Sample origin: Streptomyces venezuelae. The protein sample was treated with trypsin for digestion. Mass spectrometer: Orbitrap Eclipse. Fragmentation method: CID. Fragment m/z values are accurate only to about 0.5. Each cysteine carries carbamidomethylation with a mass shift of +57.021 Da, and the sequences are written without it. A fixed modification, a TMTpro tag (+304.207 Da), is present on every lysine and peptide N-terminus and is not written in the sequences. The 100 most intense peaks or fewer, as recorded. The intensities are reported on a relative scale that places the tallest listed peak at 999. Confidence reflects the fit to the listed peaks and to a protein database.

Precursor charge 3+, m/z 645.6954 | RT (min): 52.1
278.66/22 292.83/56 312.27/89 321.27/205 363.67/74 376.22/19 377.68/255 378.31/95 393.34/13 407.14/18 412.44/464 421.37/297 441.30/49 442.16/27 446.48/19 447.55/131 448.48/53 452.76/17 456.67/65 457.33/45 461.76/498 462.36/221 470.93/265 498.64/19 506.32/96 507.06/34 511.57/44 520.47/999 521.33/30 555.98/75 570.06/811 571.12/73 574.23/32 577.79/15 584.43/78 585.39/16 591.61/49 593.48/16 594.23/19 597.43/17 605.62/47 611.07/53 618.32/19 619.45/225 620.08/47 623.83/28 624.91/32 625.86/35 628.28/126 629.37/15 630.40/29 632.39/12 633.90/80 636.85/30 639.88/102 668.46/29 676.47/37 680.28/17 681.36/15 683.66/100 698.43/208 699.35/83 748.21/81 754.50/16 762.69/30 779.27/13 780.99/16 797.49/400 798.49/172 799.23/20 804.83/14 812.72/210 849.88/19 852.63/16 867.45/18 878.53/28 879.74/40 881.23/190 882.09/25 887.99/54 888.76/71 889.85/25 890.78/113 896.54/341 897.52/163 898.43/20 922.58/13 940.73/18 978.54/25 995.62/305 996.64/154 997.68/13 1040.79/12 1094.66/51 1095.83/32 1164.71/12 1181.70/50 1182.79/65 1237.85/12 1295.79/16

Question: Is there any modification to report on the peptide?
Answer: No.

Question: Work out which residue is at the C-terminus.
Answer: Arginine, i.e. R.

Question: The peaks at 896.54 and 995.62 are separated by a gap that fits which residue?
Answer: The residue matching the gap of 99.08 is valine (V), residue mass 99.07.

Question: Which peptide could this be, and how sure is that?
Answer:
1. AAHGLSVVVVQEEHR, 99%

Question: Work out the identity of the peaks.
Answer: 520.47 -> b8++, 570.06 -> b9++, 461.76 -> b7-H2O++, 797.49 -> y6, 896.54 -> y7, 995.62 -> y8, 421.37 -> b6++, 470.93 -> b7++, 377.68 -> b5++, 619.45 -> b10++, 812.72 -> b13++, 698.43 -> y5, 321.27 -> b4++, 881.23 -> b14++, 798.49 -> y6 iso1, 897.52 -> y7 iso1, 996.64 -> y8 iso1, 639.88 -> prec-H2O+++, 683.66 -> b11++, 312.27 -> y2, 699.35 -> y5 iso1, 748.21 -> b12++, 584.43 -> b3, 292.83 -> b3++, 1094.66 -> y9, 1181.70 -> y10, 441.30 -> y3, 591.61 -> y10++, 676.47 -> y12++, 1095.83 -> y9 iso1, 878.53 -> y7-H2O, 978.54 -> y8-NH3, 585.39 -> b3 iso1, 1237.85 -> b10

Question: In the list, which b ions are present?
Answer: b3, b4, b5, b6, b7, b8, b9, b10, b11, b12, b13 and b14.

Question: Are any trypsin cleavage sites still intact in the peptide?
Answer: None were missed.